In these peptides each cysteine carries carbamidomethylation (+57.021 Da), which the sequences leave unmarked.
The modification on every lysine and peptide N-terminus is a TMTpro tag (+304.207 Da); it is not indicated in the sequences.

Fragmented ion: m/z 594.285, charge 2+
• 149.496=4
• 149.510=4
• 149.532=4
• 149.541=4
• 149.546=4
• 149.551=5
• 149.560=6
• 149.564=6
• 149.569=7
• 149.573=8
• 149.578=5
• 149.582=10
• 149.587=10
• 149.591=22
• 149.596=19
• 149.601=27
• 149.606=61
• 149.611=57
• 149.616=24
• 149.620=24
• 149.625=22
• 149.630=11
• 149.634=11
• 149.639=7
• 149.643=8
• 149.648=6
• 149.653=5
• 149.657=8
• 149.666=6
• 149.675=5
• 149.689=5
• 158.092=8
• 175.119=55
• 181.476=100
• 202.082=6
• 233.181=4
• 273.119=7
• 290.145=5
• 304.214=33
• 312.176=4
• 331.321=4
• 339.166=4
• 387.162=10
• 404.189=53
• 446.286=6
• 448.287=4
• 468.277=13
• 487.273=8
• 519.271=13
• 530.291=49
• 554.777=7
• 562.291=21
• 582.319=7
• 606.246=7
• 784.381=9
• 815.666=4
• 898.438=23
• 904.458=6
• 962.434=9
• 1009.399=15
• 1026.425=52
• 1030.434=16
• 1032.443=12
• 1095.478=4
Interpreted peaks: y1-NH3 = 158.092; y1 = 175.119; y2-NH3 = 273.119; y2 = 290.145; y3-NH3 = 387.162; y3 = 404.189; b1 = 468.277; b2 = 582.319; y5 = 606.246; b4 = 784.381
Candidates:
  YNSDNDR (prob. 95%)
Mods: only the fixed ones | Molecular formula: C42[13C]7H75N13[15N]2O19 | Calculated monoisotopic mass: 1186.5539 Da | Explained intensity: 18% | Bond coverage: 5 of 6 | Observed mass: 1186.555 Da | Stretches of unproven order: S3-D4

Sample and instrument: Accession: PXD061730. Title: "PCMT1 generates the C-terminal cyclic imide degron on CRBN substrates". Species in the dataset: Homo sapiens and Mus musculus. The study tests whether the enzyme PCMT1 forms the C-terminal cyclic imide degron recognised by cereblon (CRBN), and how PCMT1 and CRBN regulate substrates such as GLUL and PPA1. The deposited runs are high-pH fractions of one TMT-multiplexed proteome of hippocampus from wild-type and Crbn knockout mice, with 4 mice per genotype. Protease used: trypsin. Data were collected with HCD fragmentation on Orbitrap Eclipse.